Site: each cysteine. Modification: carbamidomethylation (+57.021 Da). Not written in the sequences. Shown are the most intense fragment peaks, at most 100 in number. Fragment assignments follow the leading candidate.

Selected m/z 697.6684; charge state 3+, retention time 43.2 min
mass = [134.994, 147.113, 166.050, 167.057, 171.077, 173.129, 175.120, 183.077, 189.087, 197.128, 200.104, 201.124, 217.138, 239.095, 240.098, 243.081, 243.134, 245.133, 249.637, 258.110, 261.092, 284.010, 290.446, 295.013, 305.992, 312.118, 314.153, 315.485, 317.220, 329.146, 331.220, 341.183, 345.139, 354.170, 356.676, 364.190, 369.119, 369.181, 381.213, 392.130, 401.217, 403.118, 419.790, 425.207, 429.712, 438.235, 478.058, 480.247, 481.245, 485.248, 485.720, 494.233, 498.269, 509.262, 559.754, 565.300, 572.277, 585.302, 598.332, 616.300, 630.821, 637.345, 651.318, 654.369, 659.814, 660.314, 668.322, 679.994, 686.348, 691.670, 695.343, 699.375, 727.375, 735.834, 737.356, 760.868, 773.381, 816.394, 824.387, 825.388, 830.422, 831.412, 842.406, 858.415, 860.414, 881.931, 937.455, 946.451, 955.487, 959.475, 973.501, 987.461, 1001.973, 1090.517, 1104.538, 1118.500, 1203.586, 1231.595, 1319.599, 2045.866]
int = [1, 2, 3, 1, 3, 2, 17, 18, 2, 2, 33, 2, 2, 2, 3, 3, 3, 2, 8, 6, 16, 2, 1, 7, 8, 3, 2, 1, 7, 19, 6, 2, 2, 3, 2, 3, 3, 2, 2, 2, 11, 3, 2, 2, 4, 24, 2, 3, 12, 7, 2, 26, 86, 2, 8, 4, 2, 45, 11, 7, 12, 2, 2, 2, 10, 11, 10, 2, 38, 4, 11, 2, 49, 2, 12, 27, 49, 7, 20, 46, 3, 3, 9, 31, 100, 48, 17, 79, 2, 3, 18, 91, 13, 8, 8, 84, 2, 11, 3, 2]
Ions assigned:
- y1, 175.12
- y3, 401.22
- y4, 498.27
- y4²⁺, 249.64
- y5, 585.30
- y6, 686.35
- y7, 773.38
- y8, 860.41
- y9, 973.50
- y10, 1104.54
- b4, 485.25
- b5, 598.33
- b6, 727.38
- b6²⁺, 364.19
- b7, 858.42
- b7²⁺, 429.71
- b8, 987.46
- b8²⁺, 494.23
- b9, 1118.50
- b9²⁺, 559.75
- b10, 1231.60
- b10²⁺, 616.30
- b11²⁺, 659.81
- y4-NH3, 481.25
- y8-H2O, 842.41
- y9-H2O, 955.49
- b8-NH3²⁺, 485.72
- a7, 830.42
- a10, 1203.59
- p-H2O³⁺, 691.67
- int ST-H2O, 171.08
- int LS-CO, 173.13
- int ST, 189.09
- int AQ, 200.10
- int LS, 201.12
- int ML-CO, 217.14
- int QE-H2O, 240.10
- int EM-H2O, 243.08
- int EL, 243.13
- int ML, 245.13
- int QE, 258.11
- int EM, 261.09
- int AQE, 329.15
- int MEM, 392.13
- b11²⁺ isotope, 660.31
Putative IDs:
#1 RAQELEMEMLSSTSPPER (firm, 99%)
Mods: none | Molecular formula: C85H143N25O32S2 | Mass error: +2.9 ppm | Matched intensity: 65% | Species: Homo sapiens | Stretches of unproven order: R1-E4, P16-E17

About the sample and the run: The sample originates from Homo sapiens. Digestion protease: trypsin. Ion dissociation was performed by HCD.